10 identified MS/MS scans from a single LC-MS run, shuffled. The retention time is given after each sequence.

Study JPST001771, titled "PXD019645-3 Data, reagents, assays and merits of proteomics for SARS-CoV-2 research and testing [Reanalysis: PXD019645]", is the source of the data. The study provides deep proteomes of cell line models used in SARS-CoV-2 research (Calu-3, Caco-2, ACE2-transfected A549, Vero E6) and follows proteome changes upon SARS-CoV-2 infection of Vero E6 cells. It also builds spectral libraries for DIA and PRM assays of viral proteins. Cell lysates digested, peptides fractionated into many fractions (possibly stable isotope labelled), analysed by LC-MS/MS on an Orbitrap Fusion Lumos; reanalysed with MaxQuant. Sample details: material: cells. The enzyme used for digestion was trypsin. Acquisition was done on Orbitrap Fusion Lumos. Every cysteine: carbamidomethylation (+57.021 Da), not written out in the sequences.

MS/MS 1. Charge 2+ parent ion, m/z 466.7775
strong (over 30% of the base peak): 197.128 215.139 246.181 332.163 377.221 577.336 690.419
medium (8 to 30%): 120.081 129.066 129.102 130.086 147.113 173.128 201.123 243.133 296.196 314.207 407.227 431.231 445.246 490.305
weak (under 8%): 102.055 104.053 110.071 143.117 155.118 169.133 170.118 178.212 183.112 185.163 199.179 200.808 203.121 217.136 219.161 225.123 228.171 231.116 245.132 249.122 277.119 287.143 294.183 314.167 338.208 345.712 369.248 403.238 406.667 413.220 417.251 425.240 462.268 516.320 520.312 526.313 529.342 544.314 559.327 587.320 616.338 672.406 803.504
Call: EILSLMVK, 99%
Fragment ions: a1 102.055, immonium M 104.053, y1-H2O 129.102, y1-NH3 130.086, y1 147.113, internal-LS-CO 173.128, internal-LS-H2O 183.112, internal-LS 201.123, internal-MV-CO 203.121, a2 215.139, internal-LM-CO 217.136, b2-H2O 225.123, y2-H2O 228.171, internal-MV 231.116, b2 243.133, internal-LM 245.132, y2 246.181, internal-ILS-H2O 296.196, internal-ILS 314.207, internal-SLM 332.163, b3-H2O 338.208, y6++ 345.712, y3 377.221, b4-H2O 425.240, internal-SLMV 431.231, internal-LSLM 445.246, y4 490.305, y5-H2O 559.327, y5 577.336, y6-H2O 672.406, y6 690.419, y7 803.504
RT: 11.7 min

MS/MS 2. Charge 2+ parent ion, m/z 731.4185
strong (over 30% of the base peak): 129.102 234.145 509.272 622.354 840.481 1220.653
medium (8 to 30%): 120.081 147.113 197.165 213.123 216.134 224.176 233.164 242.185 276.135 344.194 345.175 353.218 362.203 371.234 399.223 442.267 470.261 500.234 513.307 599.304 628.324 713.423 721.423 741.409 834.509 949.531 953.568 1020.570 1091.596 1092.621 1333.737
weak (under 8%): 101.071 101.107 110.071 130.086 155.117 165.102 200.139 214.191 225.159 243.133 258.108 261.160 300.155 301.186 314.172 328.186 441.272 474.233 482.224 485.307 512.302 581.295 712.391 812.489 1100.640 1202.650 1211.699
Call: KLEAADLVIFQSK, 99%
Fragment ions: immonium Q 101.071, a1 101.107, immonium F 120.081, y1-H2O 129.102, y1-NH3 130.086, y1 147.113, a2 214.191, y2-H2O 216.134, b2-H2O 224.176, b2-NH3 225.159, internal-IF-CO 233.164, y2 234.145, b2 242.185, internal-LE 243.133, internal-AAD 258.108, internal-IF 261.160, internal-FQ 276.135, internal-ADL 300.155, internal-LEA 314.172, internal-DLV 328.186, y3-H2O 344.194, y3-NH3 345.175, b3-H2O 353.218, y3 362.203, b3 371.234, internal-ADLV 399.223, internal-DLVI 441.272, b4 442.267, a5 485.307, y4 509.272, b5 513.307, y5 622.354, b6 628.324, a7 713.423, y6 721.423, b7 741.409, a8 812.489, y7 834.509, b8 840.481, y8 949.531, b9 953.568, y9 1020.570, y10 1091.596, b10 1100.640, y11-H2O 1202.650, y11 1220.653, y12 1333.737
RT: 11.0 min

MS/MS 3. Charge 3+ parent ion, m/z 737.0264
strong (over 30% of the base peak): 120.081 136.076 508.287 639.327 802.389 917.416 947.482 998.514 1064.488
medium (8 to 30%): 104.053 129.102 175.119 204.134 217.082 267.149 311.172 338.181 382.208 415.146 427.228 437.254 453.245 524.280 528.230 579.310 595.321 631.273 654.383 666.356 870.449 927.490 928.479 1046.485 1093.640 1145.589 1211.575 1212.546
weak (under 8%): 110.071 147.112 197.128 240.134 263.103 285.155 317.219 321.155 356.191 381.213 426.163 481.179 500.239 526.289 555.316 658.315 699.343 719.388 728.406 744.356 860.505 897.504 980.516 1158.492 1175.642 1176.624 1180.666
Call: KPISEVTDGAFFDYMAVYR, 99%
Fragment ions: immonium M 104.053, immonium F 120.081, immonium Y 136.076, y1 175.119, internal-SE 217.082, internal-FD 263.103, y2-NH3 321.155, y2 338.181, y3 437.254, internal-DYMA 481.179, y4 508.287, internal-PISEV 526.289, b5 555.316, y5 639.327, b6 654.383, y6 802.389, b8 870.449, y7 917.416, b9 927.490, b10-H2O 980.516, b10 998.514, y8-H2O 1046.485, y8 1064.488, b11 1145.589, y9 1211.575
RT: 13.7 min

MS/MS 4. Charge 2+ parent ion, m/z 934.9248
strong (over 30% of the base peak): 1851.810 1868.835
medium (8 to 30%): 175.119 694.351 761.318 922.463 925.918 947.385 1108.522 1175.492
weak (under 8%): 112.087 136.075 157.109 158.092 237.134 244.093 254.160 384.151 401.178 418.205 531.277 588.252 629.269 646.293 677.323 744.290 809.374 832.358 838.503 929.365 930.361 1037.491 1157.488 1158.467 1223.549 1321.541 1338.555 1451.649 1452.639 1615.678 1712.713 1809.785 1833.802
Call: RPYNDDADIDYINER, 99%
Fragment ions: immonium R-NH3 112.087, immonium Y 136.075, y1-H2O 157.109, y1-NH3 158.092, y1 175.119, b2-NH3 237.134, internal-NE 244.093, b2 254.160, y3-NH3 401.178, y3 418.205, b10++ 588.252, b5-NH3 629.269, b5 646.293, y5-NH3 677.323, y5 694.351, b6-NH3 744.290, b6 761.318, y6 809.374, b7 832.358, y7 922.463, p-H2O++ 925.918, b8-H2O 929.365, b8-NH3 930.361, b8 947.385, y8 1037.491, y9 1108.522, b10-H2O 1157.488, b10-NH3 1158.467, b10 1175.492, y10 1223.549, b11-NH3 1321.541, b11 1338.555, b12 1451.649, y13 1615.678, p 1868.835
RT: 7.7 min

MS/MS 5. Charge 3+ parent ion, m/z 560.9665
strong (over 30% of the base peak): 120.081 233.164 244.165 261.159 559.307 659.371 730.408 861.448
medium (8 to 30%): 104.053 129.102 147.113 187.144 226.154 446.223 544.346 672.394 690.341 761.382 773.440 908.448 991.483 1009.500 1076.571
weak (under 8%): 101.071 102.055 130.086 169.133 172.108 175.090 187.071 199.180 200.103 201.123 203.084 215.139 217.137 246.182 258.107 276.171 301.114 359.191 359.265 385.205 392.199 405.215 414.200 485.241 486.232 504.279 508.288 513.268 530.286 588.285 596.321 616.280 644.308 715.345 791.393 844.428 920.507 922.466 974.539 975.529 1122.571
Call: FKEVGEAFTILSDPK, 99%
Fragment ions: immonium E 102.055, immonium F 120.081, y1-H2O 129.102, y1-NH3 130.086, y1 147.113, internal-GE 187.071, internal-TI-CO 187.144, internal-LS 201.123, internal-TI 215.139, y2-H2O 226.154, y2 244.165, internal-GEA 258.107, b2 276.171, y3 359.191, b3 405.215, y4 446.223, b4 504.279, y5 559.307, y6 672.394, b6 690.341, b7 761.382, y7 773.440, b8 908.448, y8 920.507, b9-H2O 991.483, b9 1009.500, b10 1122.571
RT: 11.3 min

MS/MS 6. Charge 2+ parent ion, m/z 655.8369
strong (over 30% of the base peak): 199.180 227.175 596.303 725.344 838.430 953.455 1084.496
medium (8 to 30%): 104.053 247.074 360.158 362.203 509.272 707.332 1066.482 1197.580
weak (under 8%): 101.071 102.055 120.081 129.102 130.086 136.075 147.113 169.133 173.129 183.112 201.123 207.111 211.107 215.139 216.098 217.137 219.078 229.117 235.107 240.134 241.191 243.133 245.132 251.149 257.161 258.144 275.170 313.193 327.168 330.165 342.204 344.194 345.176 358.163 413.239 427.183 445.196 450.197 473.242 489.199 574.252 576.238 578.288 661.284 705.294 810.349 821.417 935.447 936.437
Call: LLMDLESFSQK, 99%
Fragment ions: immonium Q 101.071, immonium E 102.055, immonium M 104.053, immonium F 120.081, y1-H2O 129.102, y1-NH3 130.086, y1 147.113, a2 199.180, internal-DL-CO 201.123, internal-SF-CO 207.111, internal-LE-CO 215.139, internal-SQ 216.098, internal-LM-CO 217.137, internal-MD-CO 219.078, b2 227.175, internal-DL 229.117, internal-SF 235.107, internal-LE 243.133, internal-LM 245.132, internal-MD 247.074, y2-H2O 257.161, y2-NH3 258.144, y2 275.170, internal-LES 330.165, y3-H2O 344.194, y3-NH3 345.176, internal-DLE 358.163, internal-LMD 360.158, y3 362.203, internal-DLES 445.196, internal-SFSQ 450.197, b4 473.242, internal-MDLE 489.199, y4 509.272, y5-H2O 578.288, y5 596.303, y6-H2O 707.332, y6 725.344, y7 838.430, y8-H2O 935.447, y8-NH3 936.437, y8 953.455, y9-H2O 1066.482, y9 1084.496, y10 1197.580
RT: 13.0 min

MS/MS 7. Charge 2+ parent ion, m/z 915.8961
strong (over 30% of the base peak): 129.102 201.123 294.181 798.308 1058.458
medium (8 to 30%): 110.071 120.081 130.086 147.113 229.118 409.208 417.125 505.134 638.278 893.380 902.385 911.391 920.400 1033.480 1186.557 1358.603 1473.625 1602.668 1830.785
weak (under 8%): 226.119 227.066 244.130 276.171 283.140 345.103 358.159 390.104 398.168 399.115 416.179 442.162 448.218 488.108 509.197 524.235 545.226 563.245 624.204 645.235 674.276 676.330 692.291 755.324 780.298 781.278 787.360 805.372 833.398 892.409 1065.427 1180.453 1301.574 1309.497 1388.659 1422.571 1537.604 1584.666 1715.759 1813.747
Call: DIEDGDKFICNDDFK, 99%
Fragment ions: immonium F 120.081, y1-H2O 129.102, y1-NH3 130.086, y1 147.113, a2 201.123, b2 229.118, internal-DK 244.130, y2-H2O 276.171, y2 294.181, internal-NDD 345.103, b3 358.159, internal-CND 390.104, y3 409.208, internal-DGDK 416.179, internal-EDGD 417.125, internal-GDKF 448.218, internal-CNDD 505.134, y4 524.235, y5 638.278, b6 645.235, b7-H2O 755.324, y6-H2O 780.298, y6-NH3 781.278, y6 798.308, a8 892.409, y7-H2O 893.380, b8-H2O 902.385, y7 911.391, b8 920.400, b9 1033.480, y8 1058.458, y9 1186.557, y10 1301.574, y11 1358.603, b12 1422.571, y12 1473.625, b13 1537.604, y13-H2O 1584.666, y13 1602.668, y14 1715.759, p 1830.785
RT: 10.2 min

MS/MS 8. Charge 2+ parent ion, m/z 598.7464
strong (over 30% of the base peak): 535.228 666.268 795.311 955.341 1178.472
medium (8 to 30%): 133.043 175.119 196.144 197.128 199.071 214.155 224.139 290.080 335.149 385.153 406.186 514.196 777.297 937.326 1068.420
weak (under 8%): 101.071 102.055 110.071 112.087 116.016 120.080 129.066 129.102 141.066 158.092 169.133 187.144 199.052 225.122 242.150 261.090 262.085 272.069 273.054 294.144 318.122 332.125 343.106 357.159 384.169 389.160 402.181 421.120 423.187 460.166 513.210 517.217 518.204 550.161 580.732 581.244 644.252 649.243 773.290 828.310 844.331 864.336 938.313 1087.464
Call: QLCEMEACR, 99%
Fragment ions: a1 101.071, immonium E 102.055, immonium R-NH3 112.087, immonium C(cam) 133.043, y1-NH3 158.092, y1 175.119, a2 214.155, b2-H2O 224.139, b2-NH3 225.122, b2 242.150, internal-EM 261.090, internal-CE-CO 262.085, internal-CE-H2O 272.069, internal-CE 290.080, y2-NH3 318.122, internal-MEA 332.125, y2 335.149, b3-H2O 384.169, b3-NH3 385.153, y3-NH3 389.160, b3 402.181, y3 406.186, internal-CEM 421.120, b4-H2O 513.210, b4-NH3 514.196, y4-H2O 517.217, y4-NH3 518.204, y4 535.228, internal-CEME 550.161, b5-H2O 644.252, y5-NH3 649.243, y5 666.268, b6-H2O 773.290, y6-H2O 777.297, y6 795.311, b7-H2O 844.331, y7-H2O 937.326, y7-NH3 938.313, y7 955.341, y8 1068.420
RT: 5.3 min

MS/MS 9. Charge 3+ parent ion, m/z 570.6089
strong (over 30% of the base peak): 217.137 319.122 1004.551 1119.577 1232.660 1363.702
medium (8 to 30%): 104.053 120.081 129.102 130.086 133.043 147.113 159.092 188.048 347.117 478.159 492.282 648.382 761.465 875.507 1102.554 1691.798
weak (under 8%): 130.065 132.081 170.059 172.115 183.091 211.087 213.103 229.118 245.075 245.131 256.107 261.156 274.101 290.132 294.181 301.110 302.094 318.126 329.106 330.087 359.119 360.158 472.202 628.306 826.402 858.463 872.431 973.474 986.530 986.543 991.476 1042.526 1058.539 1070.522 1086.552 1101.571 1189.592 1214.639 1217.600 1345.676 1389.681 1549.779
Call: CWMIDENIRPTFK, 99%
Fragment ions: immonium M 104.053, immonium F 120.081, y1-H2O 129.102, y1-NH3 130.086, a1 133.043, y1 147.113, immonium W 159.092, internal-MI-CO 217.137, internal-ID 229.118, internal-DE 245.075, internal-MI 245.131, internal-WM-CO 290.132, y2 294.181, internal-WM 318.126, a2 319.122, b2-H2O 329.106, b2 347.117, internal-DEN 359.119, internal-MID 360.158, internal-IDEN 472.202, b3 478.159, y4 492.282, y5 648.382, y6 761.465, y7 875.507, y8-H2O 986.543, y8 1004.551, y9-H2O 1101.571, y9-NH3 1102.554, y9 1119.577, y10 1232.660, y11 1363.702, y12 1549.779
RT: 11.2 min

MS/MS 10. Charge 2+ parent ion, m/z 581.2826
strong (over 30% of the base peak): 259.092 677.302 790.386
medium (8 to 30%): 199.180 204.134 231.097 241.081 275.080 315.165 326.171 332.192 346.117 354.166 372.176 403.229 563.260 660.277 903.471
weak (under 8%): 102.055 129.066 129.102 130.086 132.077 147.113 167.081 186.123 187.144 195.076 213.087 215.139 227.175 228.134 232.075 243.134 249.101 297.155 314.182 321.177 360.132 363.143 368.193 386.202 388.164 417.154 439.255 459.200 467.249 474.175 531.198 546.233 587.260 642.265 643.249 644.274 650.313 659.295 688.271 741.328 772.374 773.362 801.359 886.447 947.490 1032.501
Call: EEIINCAQGK, 99%
Fragment ions: a1 102.055, y1-H2O 129.102, y1-NH3 130.086, y1 147.113, y2-H2O 186.123, internal-II-CO 199.180, y2 204.134, internal-EI-CO 215.139, internal-II 227.175, internal-IN 228.134, a2 231.097, internal-CA 232.075, b2-H2O 241.081, internal-EI 243.134, b2 259.092, internal-NC 275.080, y3-H2O 314.182, y3-NH3 315.165, y3 332.192, internal-NCA 346.117, b3-H2O 354.166, internal-CAQ 360.132, b3 372.176, y4-NH3 386.202, internal-INC 388.164, y4 403.229, internal-CAQG 417.154, internal-INCA 459.200, b4-H2O 467.249, internal-NCAQ 474.175, y5-NH3 546.233, y5 563.260, y6-NH3 660.277, y6 677.302, b6-H2O 741.328, y7-NH3 773.362, y7 790.386, y8-NH3 886.447, y8 903.471
RT: 5.3 min